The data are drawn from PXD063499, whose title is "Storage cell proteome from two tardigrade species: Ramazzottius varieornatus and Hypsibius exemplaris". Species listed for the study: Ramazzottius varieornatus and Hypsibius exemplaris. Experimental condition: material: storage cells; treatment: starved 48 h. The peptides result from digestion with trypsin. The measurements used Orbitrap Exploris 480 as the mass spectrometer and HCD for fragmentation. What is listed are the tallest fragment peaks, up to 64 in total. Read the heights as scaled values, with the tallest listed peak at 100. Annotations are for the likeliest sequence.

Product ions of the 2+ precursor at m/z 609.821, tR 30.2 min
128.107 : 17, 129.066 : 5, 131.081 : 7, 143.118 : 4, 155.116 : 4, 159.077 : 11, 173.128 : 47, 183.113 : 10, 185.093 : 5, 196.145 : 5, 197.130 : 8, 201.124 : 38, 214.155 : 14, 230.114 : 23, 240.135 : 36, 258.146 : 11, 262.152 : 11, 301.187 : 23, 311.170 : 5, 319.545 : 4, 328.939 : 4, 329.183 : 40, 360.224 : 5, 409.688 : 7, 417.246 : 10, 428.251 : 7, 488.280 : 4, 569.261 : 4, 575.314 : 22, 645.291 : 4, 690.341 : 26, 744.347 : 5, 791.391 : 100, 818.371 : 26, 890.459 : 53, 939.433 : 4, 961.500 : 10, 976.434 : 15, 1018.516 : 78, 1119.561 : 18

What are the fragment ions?
mz,ion
360.224,y3 +NVK
417.246,y4 +G
488.280,y5 +A
575.314,y6 +S
690.341,y7 +D
791.391,y8 +T
890.459,y9 +V
961.500,y10 +A
1018.516,y11 +G
1119.561,y12 +T
201.124,b2 +VT
258.146,b3 +G
329.183,b4 +A
428.251,b5 +V
183.113,b2-18
240.135,b3-18
311.170,b4-18
173.128,a2
301.187,a4
129.066,int(GA)
131.081,int(TG-28)
159.077,int(TG)
230.114,int(TGA)

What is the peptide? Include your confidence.
VTGAVTDSAGNVK
Estimated probability: 99%